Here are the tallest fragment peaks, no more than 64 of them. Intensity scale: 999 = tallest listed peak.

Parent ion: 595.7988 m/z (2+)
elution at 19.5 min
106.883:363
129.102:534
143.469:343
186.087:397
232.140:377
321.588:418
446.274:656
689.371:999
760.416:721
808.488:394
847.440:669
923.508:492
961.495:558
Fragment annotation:
232.140: y2
446.274: y4
689.371: y6
760.416: y7
847.440: y8
961.495: y9
186.087: int AN
Peptide candidates:
  ASANSAGWLTGR, near certain, 99%
Modifications: none
Formula: C50H79N17O17
Explained intensity: 63%
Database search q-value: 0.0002
Taxon: Eubacterium maltosivorans
Precursor neutral mass: 1189.583 Da
Residues whose order the peaks leave open: A1-A3, G7-W8, L9-T10, G11-R12

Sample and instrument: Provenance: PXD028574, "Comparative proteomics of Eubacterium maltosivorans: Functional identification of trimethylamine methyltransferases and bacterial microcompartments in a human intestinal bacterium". The sample under study is from Eubacterium maltosivorans. Conditions of this sample: material: cells; medium: basal medium with 2.5 g/L peptone and 2.5 g/L yeast extract; time: late exponential phase. Protease used: trypsin. Acquisition details: instrument Orbitrap Exploris 480, fragmentation HCD.